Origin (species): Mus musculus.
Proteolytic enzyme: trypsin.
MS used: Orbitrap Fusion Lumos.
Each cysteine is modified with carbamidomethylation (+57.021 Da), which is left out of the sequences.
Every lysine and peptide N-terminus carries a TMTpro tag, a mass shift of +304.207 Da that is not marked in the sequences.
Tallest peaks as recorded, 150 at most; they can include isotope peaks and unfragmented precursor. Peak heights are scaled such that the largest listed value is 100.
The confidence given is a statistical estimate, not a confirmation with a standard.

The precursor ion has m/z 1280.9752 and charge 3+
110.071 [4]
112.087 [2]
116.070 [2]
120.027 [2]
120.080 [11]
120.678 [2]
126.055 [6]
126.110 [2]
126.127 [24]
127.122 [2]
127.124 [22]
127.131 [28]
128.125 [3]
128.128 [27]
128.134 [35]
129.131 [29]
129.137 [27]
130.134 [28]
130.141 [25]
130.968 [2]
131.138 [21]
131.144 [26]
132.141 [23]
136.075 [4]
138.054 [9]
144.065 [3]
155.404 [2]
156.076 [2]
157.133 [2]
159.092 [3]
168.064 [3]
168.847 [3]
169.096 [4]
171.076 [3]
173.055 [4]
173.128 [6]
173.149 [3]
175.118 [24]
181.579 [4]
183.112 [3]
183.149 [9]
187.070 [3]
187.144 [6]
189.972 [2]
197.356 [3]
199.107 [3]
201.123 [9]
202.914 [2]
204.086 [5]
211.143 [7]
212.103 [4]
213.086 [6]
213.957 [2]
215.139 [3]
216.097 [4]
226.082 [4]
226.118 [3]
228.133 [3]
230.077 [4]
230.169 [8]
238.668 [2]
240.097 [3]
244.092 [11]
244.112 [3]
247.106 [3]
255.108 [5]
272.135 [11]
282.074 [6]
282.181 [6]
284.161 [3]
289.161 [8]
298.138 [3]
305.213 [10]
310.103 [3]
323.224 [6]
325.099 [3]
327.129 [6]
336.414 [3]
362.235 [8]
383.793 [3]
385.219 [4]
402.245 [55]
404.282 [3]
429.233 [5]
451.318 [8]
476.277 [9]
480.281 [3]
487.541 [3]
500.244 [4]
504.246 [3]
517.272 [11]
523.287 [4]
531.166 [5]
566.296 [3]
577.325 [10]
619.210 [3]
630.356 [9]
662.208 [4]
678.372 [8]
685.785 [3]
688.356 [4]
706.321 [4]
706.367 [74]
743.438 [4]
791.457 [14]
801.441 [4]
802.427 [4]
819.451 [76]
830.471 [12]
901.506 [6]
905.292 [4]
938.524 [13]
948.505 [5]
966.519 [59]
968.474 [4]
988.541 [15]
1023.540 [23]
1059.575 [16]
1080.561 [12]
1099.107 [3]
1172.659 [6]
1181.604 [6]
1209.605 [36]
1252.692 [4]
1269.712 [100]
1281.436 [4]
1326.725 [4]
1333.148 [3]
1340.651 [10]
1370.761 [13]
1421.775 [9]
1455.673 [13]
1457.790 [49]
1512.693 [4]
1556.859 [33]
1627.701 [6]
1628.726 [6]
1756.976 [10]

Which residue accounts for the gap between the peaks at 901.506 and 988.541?
The step is 87.035; serine (S) has residue mass 87.032 and matches it.

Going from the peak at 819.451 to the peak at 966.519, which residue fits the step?
The gap is 147.068, which matches phenylalanine (F), residue mass 147.068.

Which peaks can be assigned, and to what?
112.087 = imm R-NH3, 120.080 = imm F, 126.127 = tag reporter, 127.122 = tag reporter, 127.124 = tag reporter, 127.131 = tag reporter, 128.125 = tag reporter, 128.128 = tag reporter, 128.134 = tag reporter, 129.131 = tag reporter, 129.137 = tag reporter, 130.134 = tag reporter, 130.141 = tag reporter, 131.138 = tag reporter, 131.144 = tag reporter, 132.141 = tag reporter, 173.055 = internal DG, 173.128 = internal LS-CO, 175.118 = y_1, 183.112 = internal LS-H2O, 183.149 = internal PL-CO, 187.070 = internal GE, 187.144 = internal TL-CO, 199.107 = internal TP, 201.123 = internal LS, 211.143 = internal PL, 215.139 = internal TL, 216.097 = internal NT, 226.082 = internal NE-H2O, 228.133 = internal IN, 230.077 = internal DN, 244.092 = internal NE, 272.135 = y_2-NH3, 282.181 = internal PLA, 289.161 = y_2, 305.213 = cleaved tag, 362.235 = b_1, 385.219 = y_3-NH3, 402.245 = y_3, 429.233 = internal SLLD, 476.277 = b_2, 500.244 = y_4-NH3, 517.272 = y_4, 577.325 = b_3, 630.356 = y_5, 678.372 = a_4, 688.356 = b_4-H2O, 706.367 = b_4, 743.438 = y_6, 791.457 = a_5, 801.441 = b_5-H2O, 802.427 = b_5-NH3, 819.451 = b_5, 830.471 = y_7, 901.506 = y_8, 938.524 = a_6, 948.505 = b_6-H2O, 966.519 = b_6, 988.541 = y_9, 1023.540 = b_7, 1059.575 = y_10, 1080.561 = b_8, 1172.659 = y_11, 1181.604 = a_9, 1209.605 = b_9, 1252.692 = y_12-NH3, 1269.712 = y_12, 1340.651 = b_10, 1370.761 = y_13, 1455.673 = b_11, 1457.790 = y_14, 1512.693 = b_12, 1556.859 = y_15, 1756.976 = y_17

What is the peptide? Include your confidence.
1) GNTELFGGEMDGDNETLSIVSTPLASASLLDINR (prob. 99%)

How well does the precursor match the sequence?
Expected m/z 1280.9759; deviation -0.6 ppm.

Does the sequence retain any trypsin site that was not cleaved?
Missed sites: 0.

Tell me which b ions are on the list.
b1, b2, b3, b4, b5, b6, b7, b8, b9, b10, b11 and b12.

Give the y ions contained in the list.
y1, y2, y3, y4, y5, y6, y7, y8, y9, y10, y11, y12, y13, y14, y15 and y17.